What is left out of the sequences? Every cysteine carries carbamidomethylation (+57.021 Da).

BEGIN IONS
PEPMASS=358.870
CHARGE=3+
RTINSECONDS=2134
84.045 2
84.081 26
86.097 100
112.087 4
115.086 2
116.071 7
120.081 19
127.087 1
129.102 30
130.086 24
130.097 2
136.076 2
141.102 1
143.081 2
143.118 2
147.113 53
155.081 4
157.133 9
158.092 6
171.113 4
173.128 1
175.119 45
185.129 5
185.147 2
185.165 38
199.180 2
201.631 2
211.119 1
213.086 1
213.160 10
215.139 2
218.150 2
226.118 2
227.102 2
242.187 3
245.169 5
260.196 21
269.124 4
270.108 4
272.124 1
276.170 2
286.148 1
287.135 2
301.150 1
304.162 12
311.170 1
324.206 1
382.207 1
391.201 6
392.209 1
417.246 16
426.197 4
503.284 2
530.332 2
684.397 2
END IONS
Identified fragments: 86.097 -> imm L/I; 175.119 -> y1; 84.081 -> imm K-NH3; 120.081 -> imm F; 417.246 -> y3; 304.162 -> y2; 391.201 -> b3; 158.092 -> y1-NH3; 112.087 -> imm R-NH3; 270.108 -> internal-DPG; 155.081 -> internal-PG; 171.113 -> internal-GL; 143.118 -> internal-GL-CO; 530.332 -> y4; 276.170 -> b2; 287.135 -> y2-NH3; 684.397 -> y6; 84.045 -> imm E-H2O; 286.148 -> y2-H2O; 213.086 -> internal-DP; 127.087 -> internal-PG-CO
Matches:
#1 FKDPGLLER | 0.99
Bonds covered: 6 of 8
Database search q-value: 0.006
Order taken from the database: F1-K2, P4-G5

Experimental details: The sample analysed here came from Hyphomicrobium sp. MC8b. The sample: strain: MC8b; material: cells; medium: mineral minimal medium; time: exponential phase; genome: PRJEB40967. The enzyme used for digestion was trypsin. Tandem mass spectra were obtained on Q Exactive HF.